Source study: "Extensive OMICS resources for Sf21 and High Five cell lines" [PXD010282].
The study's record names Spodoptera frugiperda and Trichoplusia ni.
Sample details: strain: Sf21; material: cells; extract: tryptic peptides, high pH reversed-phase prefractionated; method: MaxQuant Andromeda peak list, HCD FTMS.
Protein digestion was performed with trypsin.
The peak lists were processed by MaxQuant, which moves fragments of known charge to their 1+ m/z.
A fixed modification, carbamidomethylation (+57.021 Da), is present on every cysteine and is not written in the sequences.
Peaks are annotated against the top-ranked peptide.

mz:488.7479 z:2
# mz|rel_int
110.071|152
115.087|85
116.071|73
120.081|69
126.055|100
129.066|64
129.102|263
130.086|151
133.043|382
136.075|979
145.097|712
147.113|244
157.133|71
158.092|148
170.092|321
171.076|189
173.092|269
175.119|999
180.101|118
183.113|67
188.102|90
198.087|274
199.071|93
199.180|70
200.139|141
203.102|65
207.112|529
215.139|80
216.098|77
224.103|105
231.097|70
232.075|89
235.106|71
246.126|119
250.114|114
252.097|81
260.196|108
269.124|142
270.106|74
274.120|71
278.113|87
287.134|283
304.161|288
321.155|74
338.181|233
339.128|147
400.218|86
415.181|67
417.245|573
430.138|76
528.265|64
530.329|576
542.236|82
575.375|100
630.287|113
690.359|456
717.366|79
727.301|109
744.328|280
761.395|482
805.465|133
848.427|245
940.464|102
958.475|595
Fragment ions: [(175.119, "y1 +R"), (304.161, "y2 +E"), (417.245, "y3 +L"), (530.329, "y4 +L"), (690.359, "y5 +C"), (761.395, "y6 +A"), (848.427, "y7 +S"), (216.098, "b2 +QS"), (287.134, "b3 +A"), (158.092, "y1-NH3"), (400.218, "y3-NH3"), (198.087, "b2-H2O"), (199.071, "b2-NH3"), (269.124, "b3-H2O"), (270.106, "b3-NH3"), (430.138, "b4-NH3"), (542.236, "b5-H2O"), (188.102, "a2"), (133.043, "immonium C(cam)")]
Best candidate: QSACLLER - 99%
Modifications: only the fixed ones | Explained intensity: 41% | Observed mass: 975.481 Da | Residues the ladder does not order: none